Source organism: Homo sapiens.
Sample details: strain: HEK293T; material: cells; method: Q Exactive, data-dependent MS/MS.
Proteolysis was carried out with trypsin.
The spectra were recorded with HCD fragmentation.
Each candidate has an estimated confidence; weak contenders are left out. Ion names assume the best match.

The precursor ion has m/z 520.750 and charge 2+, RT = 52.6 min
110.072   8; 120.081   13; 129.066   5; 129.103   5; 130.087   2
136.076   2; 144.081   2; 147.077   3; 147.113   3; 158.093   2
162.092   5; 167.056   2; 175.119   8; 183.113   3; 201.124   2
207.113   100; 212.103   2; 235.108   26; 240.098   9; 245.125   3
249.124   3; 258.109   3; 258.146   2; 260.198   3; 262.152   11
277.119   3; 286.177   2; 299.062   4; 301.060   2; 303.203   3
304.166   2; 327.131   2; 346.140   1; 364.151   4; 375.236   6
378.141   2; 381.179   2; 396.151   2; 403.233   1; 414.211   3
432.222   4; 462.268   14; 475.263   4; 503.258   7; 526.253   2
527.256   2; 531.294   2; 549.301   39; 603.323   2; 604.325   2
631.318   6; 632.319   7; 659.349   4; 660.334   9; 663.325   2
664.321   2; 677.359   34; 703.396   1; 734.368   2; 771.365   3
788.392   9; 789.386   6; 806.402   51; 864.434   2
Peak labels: 175.119 -> y1 +R; 262.152 -> y2 +S; 375.236 -> y3 +L; 462.268 -> y4 +S; 549.301 -> y5 +S; 677.359 -> y6 +Q; 806.402 -> y7 +Q(deam); 235.108 -> b2 +SF; 364.151 -> b3 +Q(deam); 158.093 -> y1-NH3; 245.125 -> y2-NH3; 531.294 -> y5-H2O; 659.349 -> y6-H2O; 660.334 -> y6-NH3; 788.392 -> y7-H2O; 346.140 -> b3-H2O; 207.113 -> a2; 183.113 -> SL-H2O internal; 201.124 -> SL internal; 249.124 -> FQ(deam)-CO internal; 258.109 -> Q(deam)Q internal; 277.119 -> FQ(deam) internal; 120.081 -> Imm-F
Likeliest peptide: SFQ(deam)QSSLSR, 0.90
Share of listed intensity explained: 73%
Species: Homo sapiens
Neutral mass: 1039.485 Da
Stretches of unproven order: S1-F2